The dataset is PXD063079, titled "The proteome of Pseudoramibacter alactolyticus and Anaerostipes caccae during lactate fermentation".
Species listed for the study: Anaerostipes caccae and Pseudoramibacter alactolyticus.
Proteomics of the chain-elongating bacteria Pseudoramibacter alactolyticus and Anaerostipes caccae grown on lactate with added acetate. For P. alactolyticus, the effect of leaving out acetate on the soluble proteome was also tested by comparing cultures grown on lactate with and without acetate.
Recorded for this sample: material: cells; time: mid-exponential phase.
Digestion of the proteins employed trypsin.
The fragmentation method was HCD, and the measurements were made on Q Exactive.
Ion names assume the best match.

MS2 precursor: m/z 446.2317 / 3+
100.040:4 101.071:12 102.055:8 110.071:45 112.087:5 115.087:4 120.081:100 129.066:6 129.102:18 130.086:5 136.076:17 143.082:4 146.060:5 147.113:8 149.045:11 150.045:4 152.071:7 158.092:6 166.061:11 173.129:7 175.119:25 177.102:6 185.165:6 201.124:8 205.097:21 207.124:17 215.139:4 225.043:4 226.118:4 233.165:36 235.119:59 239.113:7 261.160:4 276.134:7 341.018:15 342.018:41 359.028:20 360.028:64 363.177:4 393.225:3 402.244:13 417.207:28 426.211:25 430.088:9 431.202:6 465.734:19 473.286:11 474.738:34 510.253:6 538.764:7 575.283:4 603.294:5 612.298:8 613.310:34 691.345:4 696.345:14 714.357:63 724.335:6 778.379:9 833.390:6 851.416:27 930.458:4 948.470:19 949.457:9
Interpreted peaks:
m/z 101.07: internal GA-28
m/z 110.07: imm(H)
m/z 112.09: imm(R-17)
m/z 120.08: imm(F)
m/z 129.07: internal GA
m/z 136.08: imm(Y)
m/z 158.09: y1-17
m/z 175.12: y1
m/z 177.10: internal FG-28
m/z 205.10: internal FG
m/z 207.12: internal PH-28
m/z 226.12: internal GAP
m/z 233.17: a2
m/z 235.12: internal PH
m/z 239.11: internal HT
m/z 261.16: b2
m/z 276.13: internal FGA
m/z 363.18: internal GAPH
m/z 393.23: y3
m/z 417.21: y7-18(2+)
m/z 426.21: y7(2+)
m/z 465.73: y8-18(2+)
m/z 474.74: y8(2+)
m/z 510.25: y9(2+)
m/z 538.76: y10(2+)
m/z 603.29: y11-18(2+)
m/z 612.30: y11(2+)
m/z 613.31: y5
m/z 696.35: y6-18
m/z 714.36: y6
m/z 851.42: y7
m/z 930.46: y8-18
m/z 948.47: y8
Suggested sequence: IFGAPHTGYFAR - high
Theoretical neutral mass: 1335.6724 Da
Precursor mass error: +0.6 ppm
Intensity explained: 67%
Backbone bonds with an ion: 9 of 11
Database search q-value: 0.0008
From protein: Glucose-1-phosphate adenylyltransferase, GlgD subunit (glgD, E6MEA3)
Residues: 230-241
Precursor neutral mass: 1335.673 Da
Order not fixed by the main ion series: G8-Y9, F10-A11